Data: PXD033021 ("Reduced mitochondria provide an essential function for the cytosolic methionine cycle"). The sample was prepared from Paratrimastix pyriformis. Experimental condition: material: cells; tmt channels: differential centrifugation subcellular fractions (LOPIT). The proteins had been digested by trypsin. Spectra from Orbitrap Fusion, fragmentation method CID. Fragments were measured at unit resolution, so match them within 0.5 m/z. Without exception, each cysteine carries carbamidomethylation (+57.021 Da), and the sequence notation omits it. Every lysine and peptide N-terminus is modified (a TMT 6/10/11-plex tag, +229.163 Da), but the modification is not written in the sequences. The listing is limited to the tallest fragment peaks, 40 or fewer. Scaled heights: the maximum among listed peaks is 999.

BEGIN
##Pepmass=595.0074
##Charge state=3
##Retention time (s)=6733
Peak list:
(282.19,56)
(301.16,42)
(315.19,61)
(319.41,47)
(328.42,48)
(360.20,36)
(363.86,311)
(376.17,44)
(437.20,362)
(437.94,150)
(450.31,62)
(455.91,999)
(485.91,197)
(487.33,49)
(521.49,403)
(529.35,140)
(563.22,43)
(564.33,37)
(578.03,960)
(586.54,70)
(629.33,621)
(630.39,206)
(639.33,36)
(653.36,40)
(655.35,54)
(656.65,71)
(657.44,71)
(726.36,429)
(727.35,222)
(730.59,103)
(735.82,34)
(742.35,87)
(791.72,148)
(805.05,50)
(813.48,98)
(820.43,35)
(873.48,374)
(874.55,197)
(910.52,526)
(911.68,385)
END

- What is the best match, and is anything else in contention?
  {"LPSQAFPALPATGQR": "confident"}

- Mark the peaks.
  360.20 -> y3, 629.33 -> y6, 742.35 -> y7, 813.48 -> y8, 910.52 -> y9, 455.91 -> y9 2+, 529.35 -> y10 2+, 655.35 -> b4, 726.36 -> b5, 363.86 -> b5 2+, 873.48 -> b6, 437.20 -> b6 2+, 485.91 -> b7 2+, 521.49 -> b8 2+, 578.03 -> b9 2+, 805.05 -> b14 2+, 630.39 -> y6 isotope, 727.35 -> b5 isotope, 874.55 -> b6 isotope, 911.68 -> y9 isotope